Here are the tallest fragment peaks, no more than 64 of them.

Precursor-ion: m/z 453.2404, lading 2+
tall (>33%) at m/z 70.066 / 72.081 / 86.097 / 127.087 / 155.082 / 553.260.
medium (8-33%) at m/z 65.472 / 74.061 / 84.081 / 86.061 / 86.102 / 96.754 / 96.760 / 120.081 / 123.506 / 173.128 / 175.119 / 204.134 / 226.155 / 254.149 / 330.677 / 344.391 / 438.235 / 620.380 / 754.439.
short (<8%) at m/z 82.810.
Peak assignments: [(204.13, "y_2"), (438.24, "y_4"), (553.26, "y_5"), (155.08, "b_2"), (254.15, "b_3"), (127.09, "a_2"), (226.16, "a_3"), (70.07, "Imm-P"), (72.08, "Imm-V"), (84.08, "Imm-K-NH3"), (120.08, "Imm-F")]
Ranking:
- GPVVDFSGK (99%)
Mods: none | Calculated mass: 904.4654 Da | Error: +0.9 ppm | Intensity explained: 66% | Cleavages seen: 5 of 8 | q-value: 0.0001 | Precursor neutral mass: 904.466 Da | Residues whose order the peaks leave open: G1-P2, F6-S7, G8-K9

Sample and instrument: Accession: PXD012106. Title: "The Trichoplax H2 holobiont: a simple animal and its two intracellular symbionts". The sample analysed here came from Trichoplax sp. H2. The sample: material: whole animals. Enzyme: trypsin. Acquisition: HCD on Q Exactive.